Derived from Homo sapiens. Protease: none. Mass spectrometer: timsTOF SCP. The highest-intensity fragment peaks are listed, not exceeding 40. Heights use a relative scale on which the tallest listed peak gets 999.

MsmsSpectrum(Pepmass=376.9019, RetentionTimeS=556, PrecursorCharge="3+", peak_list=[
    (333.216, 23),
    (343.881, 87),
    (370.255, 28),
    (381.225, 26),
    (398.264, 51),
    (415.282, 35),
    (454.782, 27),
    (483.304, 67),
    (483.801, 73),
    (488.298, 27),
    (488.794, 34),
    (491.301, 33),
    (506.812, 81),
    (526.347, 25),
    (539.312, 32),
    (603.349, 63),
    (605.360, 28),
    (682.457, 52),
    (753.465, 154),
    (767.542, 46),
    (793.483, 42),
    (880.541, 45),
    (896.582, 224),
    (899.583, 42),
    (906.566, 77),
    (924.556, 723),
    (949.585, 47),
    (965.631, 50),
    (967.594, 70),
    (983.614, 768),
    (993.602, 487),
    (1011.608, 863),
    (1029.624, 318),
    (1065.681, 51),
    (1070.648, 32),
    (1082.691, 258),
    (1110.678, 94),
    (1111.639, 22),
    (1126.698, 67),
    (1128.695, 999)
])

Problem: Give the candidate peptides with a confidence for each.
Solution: RQLKRLESV
Confidence: confident, 99%

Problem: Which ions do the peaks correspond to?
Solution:
333.216,b5-17^2
370.255,a3
381.225,b3-17
398.264,b3
526.347,b4
603.349,y5
682.457,b5
896.582,a7
906.566,b7-18
924.556,b7
983.614,a8
993.602,b8-18
1011.608,b8
1128.695,precursor

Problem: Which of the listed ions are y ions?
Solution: y5.

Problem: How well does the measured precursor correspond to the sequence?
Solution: Using the theoretical m/z of 376.8998, one obtains an error of +5.6 ppm.

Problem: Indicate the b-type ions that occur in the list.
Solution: b3, b4, b5, b7 and b8.

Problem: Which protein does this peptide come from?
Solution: ATP-binding cassette sub-family C member 3 (ABCC3, O15438), residues 1134 to 1142 (other genes whose proteins hold it: 1).